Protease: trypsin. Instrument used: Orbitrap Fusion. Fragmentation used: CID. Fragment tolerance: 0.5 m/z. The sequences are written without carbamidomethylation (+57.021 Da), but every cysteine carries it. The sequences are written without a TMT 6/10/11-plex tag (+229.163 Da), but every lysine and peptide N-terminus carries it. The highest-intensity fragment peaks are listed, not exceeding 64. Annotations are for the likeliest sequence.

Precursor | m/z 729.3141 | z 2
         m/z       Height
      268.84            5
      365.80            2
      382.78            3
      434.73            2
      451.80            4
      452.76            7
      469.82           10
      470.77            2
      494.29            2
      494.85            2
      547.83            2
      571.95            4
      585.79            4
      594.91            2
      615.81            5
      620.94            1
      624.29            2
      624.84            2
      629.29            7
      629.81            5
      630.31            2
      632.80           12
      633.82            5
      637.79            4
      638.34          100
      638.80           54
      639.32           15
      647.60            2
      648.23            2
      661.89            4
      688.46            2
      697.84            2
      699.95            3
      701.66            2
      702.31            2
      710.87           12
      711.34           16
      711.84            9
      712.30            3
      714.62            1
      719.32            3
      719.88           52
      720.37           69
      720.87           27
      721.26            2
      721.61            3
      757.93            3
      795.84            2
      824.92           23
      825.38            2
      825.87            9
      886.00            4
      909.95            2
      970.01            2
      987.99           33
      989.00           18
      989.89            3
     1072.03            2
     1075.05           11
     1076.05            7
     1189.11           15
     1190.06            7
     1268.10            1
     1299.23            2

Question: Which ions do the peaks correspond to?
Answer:
  268.84 y2
  382.78 y3
  469.82 y4
  632.80 y5
  661.89 b4
  824.92 b5
  987.99 b6
  1075.05 b7
  1189.11 b8
  451.80 y4-H2O
  452.76 y4-NH3
  615.81 y5-NH3
  720.37 p-H2O^2
  470.77 y4 M+1
  989.00 b6 M+1
  1076.05 b7 M+1
  1190.06 b8 M+1

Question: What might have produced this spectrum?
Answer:
* GTCNYYSNSY (secure, 98%)

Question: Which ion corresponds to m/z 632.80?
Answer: Peak at m/z 632.80, assigned y5: the last 5 residues (YSNSY), charge 1+.